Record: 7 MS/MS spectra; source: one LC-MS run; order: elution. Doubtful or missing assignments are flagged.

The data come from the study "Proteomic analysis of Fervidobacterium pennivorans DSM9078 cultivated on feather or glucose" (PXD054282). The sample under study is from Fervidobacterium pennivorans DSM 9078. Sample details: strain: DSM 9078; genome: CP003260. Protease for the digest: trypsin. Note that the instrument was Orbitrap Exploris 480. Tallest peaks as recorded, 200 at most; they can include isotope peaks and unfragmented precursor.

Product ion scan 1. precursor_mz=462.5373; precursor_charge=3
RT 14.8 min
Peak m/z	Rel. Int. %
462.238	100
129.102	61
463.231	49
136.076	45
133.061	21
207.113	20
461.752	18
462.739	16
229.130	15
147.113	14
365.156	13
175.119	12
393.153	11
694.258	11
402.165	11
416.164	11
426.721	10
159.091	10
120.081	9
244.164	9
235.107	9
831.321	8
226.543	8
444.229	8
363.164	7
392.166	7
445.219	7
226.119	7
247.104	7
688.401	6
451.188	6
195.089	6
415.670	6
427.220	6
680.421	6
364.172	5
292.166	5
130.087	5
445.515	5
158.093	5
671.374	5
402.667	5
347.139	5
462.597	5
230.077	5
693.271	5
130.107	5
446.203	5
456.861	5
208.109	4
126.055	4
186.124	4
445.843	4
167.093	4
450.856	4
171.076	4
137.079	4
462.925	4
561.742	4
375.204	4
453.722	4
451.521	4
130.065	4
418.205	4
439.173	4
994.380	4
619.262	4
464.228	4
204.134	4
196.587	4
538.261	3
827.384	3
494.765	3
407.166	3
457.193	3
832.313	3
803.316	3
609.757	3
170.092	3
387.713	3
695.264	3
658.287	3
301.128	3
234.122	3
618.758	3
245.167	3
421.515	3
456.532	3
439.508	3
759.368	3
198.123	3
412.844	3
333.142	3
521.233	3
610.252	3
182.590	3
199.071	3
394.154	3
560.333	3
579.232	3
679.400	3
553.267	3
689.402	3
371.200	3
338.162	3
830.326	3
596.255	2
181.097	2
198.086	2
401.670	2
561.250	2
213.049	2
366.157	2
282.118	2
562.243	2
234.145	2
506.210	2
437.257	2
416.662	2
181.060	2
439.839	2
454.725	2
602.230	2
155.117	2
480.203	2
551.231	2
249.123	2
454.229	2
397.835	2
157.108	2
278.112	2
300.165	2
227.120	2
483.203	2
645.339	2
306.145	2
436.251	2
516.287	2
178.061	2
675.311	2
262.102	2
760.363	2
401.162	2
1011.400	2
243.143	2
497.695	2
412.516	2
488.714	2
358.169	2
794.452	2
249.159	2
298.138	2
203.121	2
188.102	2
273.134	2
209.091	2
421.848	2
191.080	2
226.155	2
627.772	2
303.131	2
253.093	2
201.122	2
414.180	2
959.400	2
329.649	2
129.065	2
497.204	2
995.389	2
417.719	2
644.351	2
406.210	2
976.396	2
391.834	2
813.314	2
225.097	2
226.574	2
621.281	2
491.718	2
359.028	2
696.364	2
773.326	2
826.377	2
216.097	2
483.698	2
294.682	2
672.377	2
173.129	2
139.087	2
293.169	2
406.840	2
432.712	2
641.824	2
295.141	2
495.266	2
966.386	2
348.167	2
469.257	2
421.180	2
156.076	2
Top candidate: QSGHWDHYKNN [near certain, 99%]
Matched peaks: 136.08 -> imm(Y) | 133.06 -> y1 | 393.15 -> b4-NH3 | 694.26 -> b6-NH3 | 416.16 -> b7-NH3^2+ | 159.09 -> imm(W) | 831.32 -> b7-NH3 | 392.17 -> b4-H2O | 247.10 -> y2 | 415.67 -> b7-H2O^2+ | 347.14 -> b6-H2O^2+ | 230.08 -> y2-NH3 | 693.27 -> b6-H2O | 456.86 -> prec-NH3^3+ | 137.08 -> imm(Y) 13C | 561.74 -> b9-NH3^2+ | 375.20 -> y3 | 439.17 -> internal-HWD | 994.38 -> b8-NH3 | 619.26 -> b10-NH3^2+ 13C | 196.59 -> b4-H2O^2+ | 538.26 -> y4 | 457.19 -> prec-NH3^3+ 13C | 695.26 -> b6-NH3 13C | 658.29 -> y5-NH3 | 618.76 -> b10-NH3^2+ | 456.53 -> prec-H2O^3+ | 521.23 -> y4-NH3 | 199.07 -> b2-NH3 | 394.15 -> b4-NH3 13C | 579.23 -> b5-NH3 | 338.16 -> y5^2+ | 830.33 -> b7-H2O | 596.26 -> b5 | 198.09 -> b2-H2O | 561.25 -> b9-H2O^2+ | 282.12 -> internal-SGH | 562.24 -> b9-NH3^2+ 13C | 506.21 -> b8^2+ | 416.66 -> b7-NH3^2+ 13C | 480.20 -> y7-NH3^2+ | 675.31 -> y5 | 1011.40 -> b8 | 497.70 -> b8-NH3^2+ | 488.71 -> y7^2+ | 358.17 -> y3-NH3 | 188.10 -> y3^2+ | 959.40 -> y7-NH3 | 329.65 -> y5-NH3^2+ | 497.20 -> b8-H2O^2+ | 995.39 -> b8-NH3 13C | 406.21 -> internal-YKN | 773.33 -> y6-NH3 | 216.10 -> b2

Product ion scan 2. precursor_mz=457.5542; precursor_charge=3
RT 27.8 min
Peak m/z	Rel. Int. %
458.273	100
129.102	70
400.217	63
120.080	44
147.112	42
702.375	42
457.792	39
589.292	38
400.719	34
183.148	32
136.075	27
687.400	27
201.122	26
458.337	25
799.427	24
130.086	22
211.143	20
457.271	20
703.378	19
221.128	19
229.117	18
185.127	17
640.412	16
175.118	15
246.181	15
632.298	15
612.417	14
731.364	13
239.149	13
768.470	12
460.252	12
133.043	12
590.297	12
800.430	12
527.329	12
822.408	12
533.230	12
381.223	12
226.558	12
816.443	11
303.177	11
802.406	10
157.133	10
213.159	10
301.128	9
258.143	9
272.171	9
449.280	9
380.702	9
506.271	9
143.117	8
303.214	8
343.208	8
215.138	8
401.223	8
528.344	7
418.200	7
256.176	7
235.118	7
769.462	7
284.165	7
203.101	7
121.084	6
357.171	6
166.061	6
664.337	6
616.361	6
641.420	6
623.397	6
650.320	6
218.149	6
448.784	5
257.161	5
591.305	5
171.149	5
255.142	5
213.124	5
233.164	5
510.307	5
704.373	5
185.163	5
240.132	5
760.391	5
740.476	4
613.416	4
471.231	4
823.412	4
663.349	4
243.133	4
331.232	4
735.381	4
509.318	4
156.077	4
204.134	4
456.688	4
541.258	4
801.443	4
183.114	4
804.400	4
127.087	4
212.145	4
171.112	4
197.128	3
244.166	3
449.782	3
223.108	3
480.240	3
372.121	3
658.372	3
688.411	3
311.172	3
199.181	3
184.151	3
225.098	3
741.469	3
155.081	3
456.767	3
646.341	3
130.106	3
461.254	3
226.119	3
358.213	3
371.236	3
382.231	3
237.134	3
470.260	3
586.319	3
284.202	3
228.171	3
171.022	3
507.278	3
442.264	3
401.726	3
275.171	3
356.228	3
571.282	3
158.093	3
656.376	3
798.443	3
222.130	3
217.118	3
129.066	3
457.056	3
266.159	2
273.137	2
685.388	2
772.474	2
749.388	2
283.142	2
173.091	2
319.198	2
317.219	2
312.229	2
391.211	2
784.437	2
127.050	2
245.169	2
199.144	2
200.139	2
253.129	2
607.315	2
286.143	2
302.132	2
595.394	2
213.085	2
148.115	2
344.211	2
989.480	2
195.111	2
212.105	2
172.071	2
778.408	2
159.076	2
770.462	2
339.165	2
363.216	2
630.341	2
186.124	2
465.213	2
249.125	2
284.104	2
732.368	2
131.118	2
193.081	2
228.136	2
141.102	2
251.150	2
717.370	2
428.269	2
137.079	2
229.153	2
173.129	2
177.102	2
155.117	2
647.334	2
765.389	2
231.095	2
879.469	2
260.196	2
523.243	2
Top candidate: TFYHSAGTYAPR [very likely, 95%]
Matched peaks: 120.08 -> imm(F) | 136.08 -> imm(Y) | 221.13 -> a2 | 175.12 -> y1 | 822.41 -> y8 | 272.17 -> y2 | 506.27 -> y4 | 343.21 -> y3 | 121.08 -> imm(F) 13C | 664.34 -> y6 | 255.14 -> y2-NH3 | 471.23 -> y9-H2O^2+ | 823.41 -> y8 13C | 735.38 -> y7 | 804.40 -> y8-H2O | 480.24 -> y9^2+ | 507.28 -> y4 13C | 158.09 -> y1-NH3 | 222.13 -> a2 13C | 607.32 -> y5 | 344.21 -> y3 13C | 249.13 -> b2 | 717.37 -> y7-H2O | 137.08 -> imm(Y) 13C

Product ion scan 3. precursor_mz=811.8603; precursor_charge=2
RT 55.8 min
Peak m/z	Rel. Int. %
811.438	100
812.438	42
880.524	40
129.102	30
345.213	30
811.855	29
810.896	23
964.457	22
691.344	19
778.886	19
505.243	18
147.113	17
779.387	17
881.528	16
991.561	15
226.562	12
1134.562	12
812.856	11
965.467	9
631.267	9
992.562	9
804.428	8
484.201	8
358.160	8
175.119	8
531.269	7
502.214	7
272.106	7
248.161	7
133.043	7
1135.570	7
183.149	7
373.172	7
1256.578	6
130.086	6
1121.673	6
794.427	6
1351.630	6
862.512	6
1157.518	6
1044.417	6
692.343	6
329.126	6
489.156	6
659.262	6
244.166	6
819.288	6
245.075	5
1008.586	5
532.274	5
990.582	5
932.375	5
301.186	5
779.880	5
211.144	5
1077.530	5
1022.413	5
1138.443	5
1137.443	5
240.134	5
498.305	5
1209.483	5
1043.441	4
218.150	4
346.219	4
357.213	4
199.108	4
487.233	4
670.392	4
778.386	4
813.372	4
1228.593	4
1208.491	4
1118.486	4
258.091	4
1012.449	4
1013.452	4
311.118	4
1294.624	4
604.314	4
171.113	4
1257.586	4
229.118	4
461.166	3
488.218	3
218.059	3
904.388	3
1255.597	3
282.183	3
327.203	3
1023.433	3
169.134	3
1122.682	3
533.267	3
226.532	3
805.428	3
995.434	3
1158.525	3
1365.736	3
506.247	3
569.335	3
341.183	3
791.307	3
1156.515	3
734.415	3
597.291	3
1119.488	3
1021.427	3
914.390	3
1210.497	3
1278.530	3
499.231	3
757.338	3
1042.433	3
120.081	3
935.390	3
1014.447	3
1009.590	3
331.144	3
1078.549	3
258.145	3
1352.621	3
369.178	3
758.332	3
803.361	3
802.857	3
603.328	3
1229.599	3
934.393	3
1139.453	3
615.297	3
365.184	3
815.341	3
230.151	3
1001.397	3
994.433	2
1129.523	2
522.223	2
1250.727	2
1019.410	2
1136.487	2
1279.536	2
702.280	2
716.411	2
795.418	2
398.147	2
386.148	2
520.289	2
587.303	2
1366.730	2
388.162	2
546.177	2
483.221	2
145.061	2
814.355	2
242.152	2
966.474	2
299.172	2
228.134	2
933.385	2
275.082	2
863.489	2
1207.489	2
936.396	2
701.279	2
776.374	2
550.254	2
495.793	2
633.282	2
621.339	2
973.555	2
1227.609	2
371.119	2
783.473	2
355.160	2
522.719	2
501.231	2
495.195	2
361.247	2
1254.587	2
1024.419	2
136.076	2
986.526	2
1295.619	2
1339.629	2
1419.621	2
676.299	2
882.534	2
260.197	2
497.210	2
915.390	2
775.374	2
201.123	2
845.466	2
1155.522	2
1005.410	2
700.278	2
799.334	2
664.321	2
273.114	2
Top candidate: C[Pyro-carbamidomethyl]KGC[Carbamidomethyl]GLC[Carbamidomethyl]ISVC[Carbamidomethyl]PTK [likely, 75%]
Matched peaks: 129.10 -> y1-H2O | 345.21 -> y3 | 811.86 -> prec^2+ | 964.46 -> y8 | 691.34 -> y6 | 505.24 -> y4 | 147.11 -> y1 | 1134.56 -> y10 | 965.47 -> y8 13C | 631.27 -> a6 | 804.43 -> y7 | 272.11 -> b2 | 248.16 -> y2 | 133.04 -> imm(C(cam)) | 1135.57 -> y10 13C | 130.09 -> y1-NH3 | 1351.63 -> y12 | 692.34 -> y6 13C | 329.13 -> b3 | 489.16 -> b4 | 659.26 -> b6 | 819.29 -> b7 | 932.38 -> b8 | 1077.53 -> y9 | 346.22 -> y3 13C | 487.23 -> y4-H2O | 1118.49 -> b10 | 311.12 -> b3-H2O | 604.31 -> y5 | 461.17 -> a4 | 488.22 -> y4-NH3 | 904.39 -> a8 | 327.20 -> y3-H2O | 805.43 -> y7 13C | 506.25 -> y4 13C | 1119.49 -> b10 13C | 331.14 -> internal-C[Carbamidomethyl]GL | 803.36 -> prec-H2O^2+ 13C | 802.86 -> prec-H2O^2+ | 230.15 -> y2-H2O | 1001.40 -> b9-H2O | 1019.41 -> b9 | 388.16 -> internal-GC[Carbamidomethyl]GL | 546.18 -> b5 | 966.47 -> y8 13C2 | 933.39 -> b8 13C | 275.08 -> internal-GC[Carbamidomethyl]G

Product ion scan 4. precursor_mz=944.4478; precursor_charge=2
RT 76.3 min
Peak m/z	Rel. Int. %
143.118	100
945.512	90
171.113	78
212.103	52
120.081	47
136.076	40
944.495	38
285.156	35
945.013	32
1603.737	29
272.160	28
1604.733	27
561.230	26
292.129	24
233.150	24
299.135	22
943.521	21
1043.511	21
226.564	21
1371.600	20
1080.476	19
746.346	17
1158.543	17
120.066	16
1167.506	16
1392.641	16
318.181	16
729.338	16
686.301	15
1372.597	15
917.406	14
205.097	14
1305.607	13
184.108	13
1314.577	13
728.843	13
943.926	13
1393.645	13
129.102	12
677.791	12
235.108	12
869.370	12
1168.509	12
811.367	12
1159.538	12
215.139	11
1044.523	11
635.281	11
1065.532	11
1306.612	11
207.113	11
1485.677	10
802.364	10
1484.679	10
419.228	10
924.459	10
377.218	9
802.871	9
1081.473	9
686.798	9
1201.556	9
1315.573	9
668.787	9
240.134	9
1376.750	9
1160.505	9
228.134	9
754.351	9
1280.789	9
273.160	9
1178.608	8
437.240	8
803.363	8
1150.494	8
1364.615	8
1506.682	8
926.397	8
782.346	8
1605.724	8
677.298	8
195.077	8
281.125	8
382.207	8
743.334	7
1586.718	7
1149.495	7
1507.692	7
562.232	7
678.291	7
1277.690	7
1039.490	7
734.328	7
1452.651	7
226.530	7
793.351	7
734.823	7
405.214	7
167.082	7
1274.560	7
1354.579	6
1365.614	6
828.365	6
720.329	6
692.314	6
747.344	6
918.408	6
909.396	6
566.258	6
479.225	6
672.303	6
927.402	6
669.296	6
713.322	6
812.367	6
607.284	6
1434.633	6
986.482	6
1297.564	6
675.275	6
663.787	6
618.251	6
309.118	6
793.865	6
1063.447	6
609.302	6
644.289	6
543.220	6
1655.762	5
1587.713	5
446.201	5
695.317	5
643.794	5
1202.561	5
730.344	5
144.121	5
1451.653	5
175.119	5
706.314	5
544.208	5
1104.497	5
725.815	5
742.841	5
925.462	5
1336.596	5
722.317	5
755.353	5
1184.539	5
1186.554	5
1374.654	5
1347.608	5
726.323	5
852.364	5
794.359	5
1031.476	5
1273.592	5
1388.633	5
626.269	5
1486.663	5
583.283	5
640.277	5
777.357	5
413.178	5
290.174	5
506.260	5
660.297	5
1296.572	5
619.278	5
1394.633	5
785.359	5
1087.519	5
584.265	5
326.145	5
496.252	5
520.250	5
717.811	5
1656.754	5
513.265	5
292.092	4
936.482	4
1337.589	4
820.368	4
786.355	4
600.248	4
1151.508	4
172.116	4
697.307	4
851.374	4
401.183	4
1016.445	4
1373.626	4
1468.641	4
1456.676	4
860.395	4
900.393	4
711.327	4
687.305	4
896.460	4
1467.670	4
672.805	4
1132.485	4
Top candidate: GLNPNSFDGKGNYSFGLT [near certain, 99%]
Matched peaks: 143.12 -> a2 | 171.11 -> b2 | 212.10 -> internal-NP | 120.08 -> imm(F) | 136.08 -> imm(Y) | 285.16 -> b3 | 1603.74 -> y15 | 272.16 -> y3-H2O | 1604.73 -> y15 13C | 561.23 -> internal-PNSFD | 292.13 -> internal-SFG | 233.15 -> y2 | 299.14 -> internal-PNS | 1043.51 -> y10 | 1158.54 -> y11 | 120.07 -> y1 | 1392.64 -> y13 | 318.18 -> internal-FGL | 205.10 -> internal-FG | 1305.61 -> y12 | 184.11 -> internal-NP-CO | 1393.65 -> y13 13C | 235.11 -> internal-SF | 1159.54 -> y11 13C | 215.14 -> y2-H2O | 1044.52 -> y10 13C | 1306.61 -> y12 13C | 207.11 -> internal-SF-CO | 802.36 -> y15^2+ | 419.23 -> y4-H2O | 802.87 -> y15^2+ 13C | 1201.56 -> b12 | 228.13 -> internal-LN | 273.16 -> y3-H2O 13C | 437.24 -> y4 | 1364.62 -> b13 | 1506.68 -> y14 | 1605.72 -> y15 13C2 | 281.13 -> internal-PNS-H2O | 382.21 -> b4 | 1586.72 -> y15-NH3 | 1507.69 -> y14 13C | 562.23 -> internal-PNSFD 13C | 1452.65 -> b14 13C | 405.21 -> internal-SFGL | 1365.61 -> b13 13C | 828.37 -> b16^2+ | 566.26 -> b6-NH3 | 479.23 -> b5-NH3 | 713.32 -> b7-NH3 | 1434.63 -> b14-NH3 | 986.48 -> y9 | 618.25 -> internal-PNSFDG | 793.87 -> y15-NH3^2+ | 1655.76 -> b16 | 1587.71 -> y15-NH3 13C | 446.20 -> internal-PNSF | 1202.56 -> b12 13C | 144.12 -> a2 13C | 1451.65 -> b14 | 1184.54 -> b12-NH3 | 1347.61 -> b13-NH3 | 583.28 -> b6 | 413.18 -> internal-NPNS | 290.17 -> y3 | 506.26 -> y5-H2O | 1087.52 -> b11 | 326.15 -> internal-NPN | 496.25 -> b5 | 717.81 -> b14-NH3^2+ | 1656.75 -> b16 13C | 172.12 -> b2 13C

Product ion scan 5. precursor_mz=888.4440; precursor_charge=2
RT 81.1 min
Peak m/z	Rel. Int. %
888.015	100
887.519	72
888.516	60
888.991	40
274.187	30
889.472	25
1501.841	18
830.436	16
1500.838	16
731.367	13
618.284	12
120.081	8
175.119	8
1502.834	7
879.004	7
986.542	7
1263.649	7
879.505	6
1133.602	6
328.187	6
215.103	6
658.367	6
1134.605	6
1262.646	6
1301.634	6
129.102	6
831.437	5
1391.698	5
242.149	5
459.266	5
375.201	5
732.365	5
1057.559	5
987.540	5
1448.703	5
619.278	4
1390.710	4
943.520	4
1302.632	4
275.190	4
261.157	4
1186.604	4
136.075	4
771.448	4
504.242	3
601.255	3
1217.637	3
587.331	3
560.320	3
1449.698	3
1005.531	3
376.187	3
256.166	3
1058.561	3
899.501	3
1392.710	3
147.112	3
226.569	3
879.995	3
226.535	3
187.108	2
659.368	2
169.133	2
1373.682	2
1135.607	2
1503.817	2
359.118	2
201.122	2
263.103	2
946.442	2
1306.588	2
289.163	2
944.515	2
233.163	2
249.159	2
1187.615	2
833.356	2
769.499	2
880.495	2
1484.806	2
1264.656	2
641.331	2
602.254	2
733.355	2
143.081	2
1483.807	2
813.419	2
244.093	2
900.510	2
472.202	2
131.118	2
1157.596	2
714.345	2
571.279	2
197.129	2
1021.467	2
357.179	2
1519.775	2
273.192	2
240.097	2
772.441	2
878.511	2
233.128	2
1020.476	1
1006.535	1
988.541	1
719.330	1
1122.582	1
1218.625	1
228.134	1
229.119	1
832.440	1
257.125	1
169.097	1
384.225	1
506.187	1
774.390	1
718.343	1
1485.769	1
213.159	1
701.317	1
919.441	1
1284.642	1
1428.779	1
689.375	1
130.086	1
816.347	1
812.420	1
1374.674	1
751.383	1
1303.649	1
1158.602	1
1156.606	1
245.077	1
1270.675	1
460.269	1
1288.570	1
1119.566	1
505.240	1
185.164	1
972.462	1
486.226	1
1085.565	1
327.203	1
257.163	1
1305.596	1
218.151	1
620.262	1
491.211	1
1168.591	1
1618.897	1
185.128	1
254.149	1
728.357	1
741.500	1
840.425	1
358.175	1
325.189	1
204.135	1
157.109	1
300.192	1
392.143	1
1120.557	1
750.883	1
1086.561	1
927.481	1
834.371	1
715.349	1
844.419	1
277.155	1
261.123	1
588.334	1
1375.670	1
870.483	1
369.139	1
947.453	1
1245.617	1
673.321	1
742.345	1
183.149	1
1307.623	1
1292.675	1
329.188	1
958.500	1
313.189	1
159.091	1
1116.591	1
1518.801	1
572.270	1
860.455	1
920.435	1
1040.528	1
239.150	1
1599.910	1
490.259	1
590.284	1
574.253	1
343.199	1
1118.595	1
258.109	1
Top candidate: VDIFDENIVINENGGK [near certain, 99%]
Matched peaks: 830.44 -> y8 | 731.37 -> y7 | 618.28 -> y6 | 120.08 -> imm(F) | 328.19 -> b3 | 215.10 -> b2 | 1301.63 -> y12 | 129.10 -> y1-H2O | 831.44 -> y8 13C | 375.20 -> y4 | 732.37 -> y7 13C | 1057.56 -> y10 | 1448.70 -> y13 | 943.52 -> y9 | 1302.63 -> y12 13C | 261.16 -> y3 | 1186.60 -> y11 | 504.24 -> y5 | 601.26 -> y6-NH3 | 1449.70 -> y13 13C | 376.19 -> internal-DIF | 1058.56 -> y10 13C | 147.11 -> y1 | 187.11 -> a2 | 359.12 -> internal-DEN | 944.52 -> y9 13C | 1187.62 -> y11 13C | 602.25 -> y6-NH3 13C | 472.20 -> internal-DENI | 714.35 -> y7-NH3 | 357.18 -> internal-ENI | 719.33 -> b6 | 832.44 -> y8 13C2 | 506.19 -> internal-FDEN | 701.32 -> b6-H2O | 130.09 -> y1-NH3 | 816.35 -> b7-NH3 | 812.42 -> y8-H2O | 486.23 -> y5-H2O | 327.20 -> internal-NIV | 491.21 -> internal-DIFD | 1168.59 -> y11-H2O | 358.18 -> y4-NH3 | 204.14 -> y2 | 300.19 -> a3 | 392.14 -> internal-FDE | 715.35 -> y7-NH3 13C | 329.19 -> b3 13C | 572.27 -> b5-H2O | 1040.53 -> y10-NH3 | 590.28 -> b5

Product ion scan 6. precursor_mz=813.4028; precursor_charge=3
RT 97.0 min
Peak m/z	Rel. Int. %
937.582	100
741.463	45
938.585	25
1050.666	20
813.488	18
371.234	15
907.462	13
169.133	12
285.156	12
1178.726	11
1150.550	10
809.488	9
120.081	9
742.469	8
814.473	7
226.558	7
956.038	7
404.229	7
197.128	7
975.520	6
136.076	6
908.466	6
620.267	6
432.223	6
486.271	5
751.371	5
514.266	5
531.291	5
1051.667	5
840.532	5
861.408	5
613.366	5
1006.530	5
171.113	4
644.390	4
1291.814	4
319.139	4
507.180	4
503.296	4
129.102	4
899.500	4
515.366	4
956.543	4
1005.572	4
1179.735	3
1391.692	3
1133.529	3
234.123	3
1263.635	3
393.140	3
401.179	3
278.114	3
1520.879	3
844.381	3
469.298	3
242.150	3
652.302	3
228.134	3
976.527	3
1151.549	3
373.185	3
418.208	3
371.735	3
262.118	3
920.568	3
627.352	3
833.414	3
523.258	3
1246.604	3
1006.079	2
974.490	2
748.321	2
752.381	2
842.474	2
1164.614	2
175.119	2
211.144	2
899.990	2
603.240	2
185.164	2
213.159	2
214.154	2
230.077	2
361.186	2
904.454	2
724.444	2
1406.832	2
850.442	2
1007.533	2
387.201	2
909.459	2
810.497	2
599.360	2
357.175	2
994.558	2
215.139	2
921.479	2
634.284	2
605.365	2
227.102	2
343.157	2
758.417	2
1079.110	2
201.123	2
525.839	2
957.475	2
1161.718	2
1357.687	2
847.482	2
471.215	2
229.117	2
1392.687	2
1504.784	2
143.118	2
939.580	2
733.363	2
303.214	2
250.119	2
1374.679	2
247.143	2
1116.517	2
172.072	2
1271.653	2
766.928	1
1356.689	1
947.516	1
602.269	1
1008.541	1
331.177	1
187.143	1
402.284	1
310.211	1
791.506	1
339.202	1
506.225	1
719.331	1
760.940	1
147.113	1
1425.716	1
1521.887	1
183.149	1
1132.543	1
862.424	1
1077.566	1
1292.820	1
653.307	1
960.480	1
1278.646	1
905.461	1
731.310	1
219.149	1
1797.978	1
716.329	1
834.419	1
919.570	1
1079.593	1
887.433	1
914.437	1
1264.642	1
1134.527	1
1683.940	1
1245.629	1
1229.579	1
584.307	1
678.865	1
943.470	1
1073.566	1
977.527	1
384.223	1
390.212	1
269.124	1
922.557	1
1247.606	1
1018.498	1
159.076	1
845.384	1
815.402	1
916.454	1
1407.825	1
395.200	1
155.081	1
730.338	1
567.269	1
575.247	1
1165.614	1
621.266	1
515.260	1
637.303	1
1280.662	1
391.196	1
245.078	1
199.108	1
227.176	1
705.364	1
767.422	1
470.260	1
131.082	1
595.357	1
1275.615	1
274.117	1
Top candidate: ASGPVSFMHVFNSAVGVVEQGYR [very likely, 90%]
Matched peaks: 907.46 -> y8 | 120.08 -> imm(F) | 136.08 -> imm(Y) | 908.47 -> y8 13C | 751.37 -> y6 | 1006.53 -> y9 | 652.30 -> y5 | 833.41 -> y7-NH3 | 523.26 -> y4 | 1164.61 -> y11 | 175.12 -> y1 | 850.44 -> y7 | 1007.53 -> y9 13C | 634.28 -> y5-H2O | 733.36 -> y6-H2O | 1008.54 -> y9 13C2 | 1425.72 -> y13 | 1132.54 -> b22^2+ | 1077.57 -> y10 | 653.31 -> y5 13C | 1278.65 -> y12 | 834.42 -> y7-NH3 13C | 159.08 -> b2 | 395.20 -> y3 | 1165.61 -> y11 13C | 131.08 -> a2

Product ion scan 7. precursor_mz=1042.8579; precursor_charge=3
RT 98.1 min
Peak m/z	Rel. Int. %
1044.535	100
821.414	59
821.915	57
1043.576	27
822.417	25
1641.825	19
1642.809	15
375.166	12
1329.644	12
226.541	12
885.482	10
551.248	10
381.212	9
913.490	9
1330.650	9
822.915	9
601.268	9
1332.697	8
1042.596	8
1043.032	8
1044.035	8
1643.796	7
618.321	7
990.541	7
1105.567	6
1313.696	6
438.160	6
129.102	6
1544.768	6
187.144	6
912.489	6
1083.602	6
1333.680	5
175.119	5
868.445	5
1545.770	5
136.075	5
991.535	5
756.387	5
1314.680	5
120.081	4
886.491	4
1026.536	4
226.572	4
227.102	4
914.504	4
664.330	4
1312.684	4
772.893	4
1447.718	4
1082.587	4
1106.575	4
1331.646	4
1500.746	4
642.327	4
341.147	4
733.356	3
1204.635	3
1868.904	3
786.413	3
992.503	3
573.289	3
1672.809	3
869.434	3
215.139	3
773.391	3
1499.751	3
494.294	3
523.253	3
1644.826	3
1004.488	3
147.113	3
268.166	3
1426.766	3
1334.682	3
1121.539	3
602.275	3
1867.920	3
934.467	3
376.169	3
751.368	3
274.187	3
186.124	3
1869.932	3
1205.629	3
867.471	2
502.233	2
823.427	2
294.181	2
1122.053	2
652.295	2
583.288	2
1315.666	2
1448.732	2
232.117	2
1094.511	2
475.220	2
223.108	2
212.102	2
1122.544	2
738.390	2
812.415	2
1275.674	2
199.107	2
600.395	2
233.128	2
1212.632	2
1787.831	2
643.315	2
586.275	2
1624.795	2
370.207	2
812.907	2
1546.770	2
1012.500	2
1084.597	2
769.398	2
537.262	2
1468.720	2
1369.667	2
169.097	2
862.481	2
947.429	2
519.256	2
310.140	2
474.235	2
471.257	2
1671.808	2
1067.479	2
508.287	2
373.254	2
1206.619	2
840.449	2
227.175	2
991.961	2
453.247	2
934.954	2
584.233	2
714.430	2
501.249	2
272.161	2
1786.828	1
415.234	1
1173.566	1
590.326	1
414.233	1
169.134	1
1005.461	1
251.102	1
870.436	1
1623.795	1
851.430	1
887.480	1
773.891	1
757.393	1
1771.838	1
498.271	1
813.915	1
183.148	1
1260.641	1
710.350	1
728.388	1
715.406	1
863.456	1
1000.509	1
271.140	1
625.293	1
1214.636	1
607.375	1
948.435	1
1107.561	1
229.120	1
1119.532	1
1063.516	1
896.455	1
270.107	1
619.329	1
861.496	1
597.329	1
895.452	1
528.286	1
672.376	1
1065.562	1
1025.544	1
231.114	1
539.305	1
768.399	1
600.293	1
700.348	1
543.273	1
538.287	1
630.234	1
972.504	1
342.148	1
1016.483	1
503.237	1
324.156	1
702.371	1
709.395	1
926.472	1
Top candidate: FTVGNVPAVPYNPEPPDGAVDQFNN[Deamidated]LVVR [toss-up, 45%]; alternatively FTVGNVPAVPYNPEPPDGAVDQFN[Deamidated]NLVVR [toss-up, 45%]
Matched peaks for the first candidate: 821.41 -> y15^2+ | 821.92 -> y15^2+ 13C | 822.42 -> y15^2+ 13C2 | 1641.83 -> y15 | 375.17 -> internal-PYN | 885.48 -> b9 | 822.92 -> y15^2+ 13C3 | 1332.70 -> y12 | 618.32 -> b6 | 990.54 -> y8 | 1105.57 -> y9 | 1544.77 -> y14 | 175.12 -> y1 | 868.45 -> b9-NH3 | 1545.77 -> y14 13C | 136.08 -> imm(Y) | 1314.68 -> y12-H2O | 120.08 -> imm(F) | 886.49 -> b9 13C | 772.89 -> y14^2+ | 1447.72 -> y13 | 1106.58 -> y9 13C | 642.33 -> internal-PAVPYN | 341.15 -> internal-NPE | 1204.64 -> y10 | 786.41 -> b8 | 773.39 -> y14^2+ 13C | 268.17 -> internal-VPA | 1121.54 -> y20^2+ | 1867.92 -> y17 | 934.47 -> y17^2+ | 376.17 -> internal-PYN 13C | 274.19 -> y2 | 1205.63 -> y10 13C | 867.47 -> b9-H2O | 502.23 -> b5-NH3 | 1315.67 -> y12-NH3 | 1448.73 -> y13 13C | 812.42 -> y15-H2O^2+ | 1275.67 -> y11 | 1624.80 -> y15-NH3 | 370.21 -> internal-VGNV | 812.91 -> y15-NH3^2+ | 1546.77 -> y14 13C2 | 769.40 -> b8-NH3 | 1468.72 -> b14-NH3 | 862.48 -> y7 | 519.26 -> b5 | 310.14 -> internal-PPD | 474.24 -> internal-VPYN | 373.25 -> y3 | 501.25 -> b5-H2O | 590.33 -> a6 | 1623.80 -> y15-H2O | 773.89 -> y14^2+ 13C2 | 715.41 -> y6 | 271.14 -> internal-VGN | 270.11 -> internal-PDG | 619.33 -> b6 13C | 231.11 -> b2-H2O | 768.40 -> b8-H2O | 342.15 -> internal-NPE 13C | 503.24 -> b5-NH3 13C | 324.16 -> internal-PEP